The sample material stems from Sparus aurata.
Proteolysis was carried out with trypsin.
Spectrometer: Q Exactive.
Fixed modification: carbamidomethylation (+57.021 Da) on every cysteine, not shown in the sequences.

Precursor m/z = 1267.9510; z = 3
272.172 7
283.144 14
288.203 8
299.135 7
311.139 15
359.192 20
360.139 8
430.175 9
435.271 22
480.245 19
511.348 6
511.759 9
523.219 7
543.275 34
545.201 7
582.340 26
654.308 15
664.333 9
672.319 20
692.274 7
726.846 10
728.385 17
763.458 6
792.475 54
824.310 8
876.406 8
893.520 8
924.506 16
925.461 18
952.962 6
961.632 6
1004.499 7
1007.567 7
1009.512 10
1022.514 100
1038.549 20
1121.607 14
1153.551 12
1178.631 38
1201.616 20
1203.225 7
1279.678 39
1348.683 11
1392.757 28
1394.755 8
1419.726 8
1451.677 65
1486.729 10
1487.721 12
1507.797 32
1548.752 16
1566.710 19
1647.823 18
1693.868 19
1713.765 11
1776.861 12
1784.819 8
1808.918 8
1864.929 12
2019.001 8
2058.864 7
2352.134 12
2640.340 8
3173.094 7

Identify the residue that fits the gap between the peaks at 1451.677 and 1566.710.
Observed 115.033, residue mass 115.027, matched to aspartate (D).

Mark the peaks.
283.144  internal-YF-CO
299.135  internal-PSN
311.139  internal-YF
359.192  y3
430.175  internal-PSNM
480.245  internal-PPGVE
511.759  y10^2
543.275  y5
654.308  y6-H2O
672.319  y6
728.385  b6
924.506  b8
925.461  y9
952.962  b16^2
1004.499  y10-H2O
1009.512  b17^2
1022.514  y10
1038.549  b9
1153.551  y11
1201.616  b10
1348.683  b11
1419.726  b12
1451.677  y14
1487.721  b26^2
1548.752  b13
1566.710  y15
1647.823  b14
1713.765  y16
1776.861  b15
1784.819  y17

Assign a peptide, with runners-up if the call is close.
MVLNRNPVNYFAEVEQLAFDPSNMPPGVEPSPDK
Assignment confidence: confident
Runners-up: -

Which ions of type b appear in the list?
b6, b8, b9, b10, b11, b12, b13, b14, b15, b16, b17 and b26.

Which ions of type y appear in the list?
y3, y5, y6, y9, y10, y11, y14, y15, y16 and y17.